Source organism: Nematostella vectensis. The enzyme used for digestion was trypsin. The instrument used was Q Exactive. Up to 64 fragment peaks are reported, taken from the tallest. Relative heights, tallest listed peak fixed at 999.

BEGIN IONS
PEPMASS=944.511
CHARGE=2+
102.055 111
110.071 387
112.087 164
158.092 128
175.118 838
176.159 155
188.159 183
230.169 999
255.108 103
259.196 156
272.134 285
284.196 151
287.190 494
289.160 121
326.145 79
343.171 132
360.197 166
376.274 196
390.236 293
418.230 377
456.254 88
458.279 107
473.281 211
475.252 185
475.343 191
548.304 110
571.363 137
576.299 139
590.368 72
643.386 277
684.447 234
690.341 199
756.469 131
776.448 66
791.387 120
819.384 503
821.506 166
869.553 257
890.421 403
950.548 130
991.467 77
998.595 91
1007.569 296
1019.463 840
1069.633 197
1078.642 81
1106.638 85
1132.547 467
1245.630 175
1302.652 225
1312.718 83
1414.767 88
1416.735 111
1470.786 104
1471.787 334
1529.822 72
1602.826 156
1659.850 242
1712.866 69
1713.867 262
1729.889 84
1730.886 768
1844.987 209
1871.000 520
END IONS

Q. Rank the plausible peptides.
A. (+229.16)-GMGTNEAELIGILANR
Conf.: 0.99

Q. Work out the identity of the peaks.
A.
- 175.118: y1
- 289.160: y2
- 360.197: y3
- 473.281: y4
- 643.386: y6
- 756.469: y7
- 869.553: y8
- 998.595: y9
- 1069.633: y10
- 1312.718: y12
- 1470.786: y14
- 287.190: b1
- 418.230: b2
- 475.252: b3
- 576.299: b4
- 690.341: b5
- 819.384: b6
- 890.421: b7
- 1019.463: b8
- 1132.547: b9
- 1245.630: b10
- 1302.652: b11
- 158.092: y1-17
- 272.134: y2-17
- 343.171: y3-17
- 456.254: y4-17
- 259.196: a1
- 390.236: a2
- 548.304: a4
- 791.387: a6
- 991.467: a8
- 284.196: internal LIG
- 102.055: imm. E
- 112.087: imm. R-17
- 230.169: cleaved tag

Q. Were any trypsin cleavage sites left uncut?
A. None were missed.

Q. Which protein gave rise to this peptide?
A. Annexin (NEMVEDRAFT_v1g195888, A7T6G0), residues 3 to 18.

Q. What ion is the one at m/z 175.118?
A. m/z 175.118 is assigned as y1, that is, the last residue (R), charge 1+.

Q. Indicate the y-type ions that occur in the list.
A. y1, y2, y3, y4, y6, y7, y8, y9, y10, y12 and y14.